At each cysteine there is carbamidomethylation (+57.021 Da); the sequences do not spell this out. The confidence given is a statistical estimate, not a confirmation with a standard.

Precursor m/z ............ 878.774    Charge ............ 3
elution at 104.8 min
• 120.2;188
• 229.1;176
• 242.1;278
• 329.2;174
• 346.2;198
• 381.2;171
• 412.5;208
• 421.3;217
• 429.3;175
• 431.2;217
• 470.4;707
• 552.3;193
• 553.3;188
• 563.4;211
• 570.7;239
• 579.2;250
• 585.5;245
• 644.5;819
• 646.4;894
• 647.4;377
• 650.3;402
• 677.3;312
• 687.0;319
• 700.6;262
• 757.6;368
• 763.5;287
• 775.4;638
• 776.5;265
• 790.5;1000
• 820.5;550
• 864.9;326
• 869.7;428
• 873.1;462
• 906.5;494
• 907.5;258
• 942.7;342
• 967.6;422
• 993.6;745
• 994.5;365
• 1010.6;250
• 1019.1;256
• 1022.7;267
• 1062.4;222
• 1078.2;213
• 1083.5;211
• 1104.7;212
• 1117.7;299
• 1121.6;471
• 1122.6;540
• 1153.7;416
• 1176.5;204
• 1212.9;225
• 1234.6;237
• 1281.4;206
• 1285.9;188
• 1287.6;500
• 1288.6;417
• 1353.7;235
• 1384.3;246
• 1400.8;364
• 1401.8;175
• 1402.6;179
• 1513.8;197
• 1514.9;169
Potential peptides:
  EDRVSLELSEEIIQSMEPGAVFR (confidence 99%)
Modifications: none; Formula: C113H184N30O40S; Bonds covered: 10 of 22; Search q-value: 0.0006; Measured neutral mass: 2633.300 Da; Order not fixed by the main ion series: E1-R3, V4-L8, S9-E11, P18-A20, V21-R23
Fragment assignments:
ion	m/z
y6	646.4
b11^2+	644.5
y9	993.6
y7	775.4
b11	1287.6
y8	906.5
y10	1121.6
p-H2O^3+	873.1
b11 isotope	1288.6
y6 isotope	647.4
b13^2+	757.6
y9 isotope	994.5
b12	1400.8
b8	942.7
b15^2+	864.9
y20^2+	1117.7
y7 isotope	776.5
y8 isotope	907.5
y11	1234.6
y3	421.3
b13	1513.8
F immonium	120.2
b12 isotope	1401.8
b13 isotope	1514.9

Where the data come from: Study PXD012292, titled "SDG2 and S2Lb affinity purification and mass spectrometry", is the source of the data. The sample comes from Arabidopsis thaliana. Sample details: material: seedlings; time: 10 days old. Protease: trypsin. The instrument in this experiment was Orbitrap Fusion. Expect fragment mass errors of up to 0.5 m/z.